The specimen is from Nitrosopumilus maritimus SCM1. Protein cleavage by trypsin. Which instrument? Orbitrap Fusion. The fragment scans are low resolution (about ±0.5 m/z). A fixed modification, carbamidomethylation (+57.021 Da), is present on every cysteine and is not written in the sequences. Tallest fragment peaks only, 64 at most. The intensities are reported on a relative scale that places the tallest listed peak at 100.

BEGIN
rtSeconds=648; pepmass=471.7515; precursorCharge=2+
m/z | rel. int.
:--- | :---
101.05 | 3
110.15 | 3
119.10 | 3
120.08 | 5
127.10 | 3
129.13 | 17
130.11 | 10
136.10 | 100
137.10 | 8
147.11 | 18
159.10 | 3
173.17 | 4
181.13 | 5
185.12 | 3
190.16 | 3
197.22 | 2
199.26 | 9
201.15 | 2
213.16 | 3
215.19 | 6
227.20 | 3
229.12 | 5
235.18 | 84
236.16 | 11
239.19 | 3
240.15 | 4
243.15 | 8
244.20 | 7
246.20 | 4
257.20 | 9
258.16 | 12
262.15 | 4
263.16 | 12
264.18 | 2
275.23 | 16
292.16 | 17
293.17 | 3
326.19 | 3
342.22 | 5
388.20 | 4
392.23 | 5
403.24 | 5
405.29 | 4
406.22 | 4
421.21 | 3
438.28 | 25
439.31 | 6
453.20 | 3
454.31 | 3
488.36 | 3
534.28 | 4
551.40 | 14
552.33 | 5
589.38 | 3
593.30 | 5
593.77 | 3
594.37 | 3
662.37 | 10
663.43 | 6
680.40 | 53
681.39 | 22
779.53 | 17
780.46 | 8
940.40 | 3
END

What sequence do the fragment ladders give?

The precursor is at m/z 471.7515, its charge is 2+, and its neutral mass is 941.488 Da.

y ladder, starting at 19.018 for water plus a proton, read from the C-terminus:
y1 147.11: +128.09 = K/Q
y2 275.23: +128.12 = K/Q
y3 438.28: +163.05 = Y
y4 551.40: +113.12 = L/I
y5 680.40: +129.00 = E
y6 779.53: +99.13 = V
What is left from the last y ion to MH+: 162.97 = Y

b series, read from the N-terminus, beginning at a proton (1.007):
b2 263.16: +262.15 = a mass that would fit D + F, or D + M(+15.99), or M + M, or V + Y
b3 392.23: +129.07 = E

The matched peptide is YVEIYQK, calculated mass 941.486 Da. Caveat: nothing in these steps tells L from I or K from Q.

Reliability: 99%
Fragment assignments:
147.11 y1
275.23 y2
438.28 y3
551.40 y4
680.40 y5
779.53 y6
263.16 b2
392.23 b3
129.13 y1-18
257.20 y2-18
258.16 y2-17
421.21 y3-17
534.28 y4-17
662.37 y5-18
235.18 a2
439.31 y3 13C
552.33 y4 13C
681.39 y5 13C
780.46 y6 13C